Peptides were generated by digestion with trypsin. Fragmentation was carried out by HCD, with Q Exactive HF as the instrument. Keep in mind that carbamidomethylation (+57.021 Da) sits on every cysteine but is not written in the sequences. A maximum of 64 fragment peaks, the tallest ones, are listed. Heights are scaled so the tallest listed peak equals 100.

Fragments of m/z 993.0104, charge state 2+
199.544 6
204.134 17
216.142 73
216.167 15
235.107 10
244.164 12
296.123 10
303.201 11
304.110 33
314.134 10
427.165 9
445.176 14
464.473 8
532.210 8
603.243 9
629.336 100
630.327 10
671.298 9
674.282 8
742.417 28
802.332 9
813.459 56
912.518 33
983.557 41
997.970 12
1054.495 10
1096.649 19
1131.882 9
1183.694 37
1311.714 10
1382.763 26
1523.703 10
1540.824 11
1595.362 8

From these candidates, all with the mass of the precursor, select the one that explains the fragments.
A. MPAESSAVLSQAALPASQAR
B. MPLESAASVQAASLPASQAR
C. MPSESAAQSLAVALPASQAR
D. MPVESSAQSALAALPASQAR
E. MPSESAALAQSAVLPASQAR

C

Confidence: firm
Identified fragments: 296.123 [int. PSE-H2O], 314.134 [int. PSE], 427.165 [b4-H2O], 445.176 [b4], 532.210 [b5], 603.243 [b6], 629.336 [y6], 674.282 [b7], 742.417 [y7], 802.332 [b8], 813.459 [y8], 912.518 [y9], 983.557 [y10], 1096.649 [y11], 1183.694 [y12], 1311.714 [y13], 1382.763 [y14], 1540.824 [y16]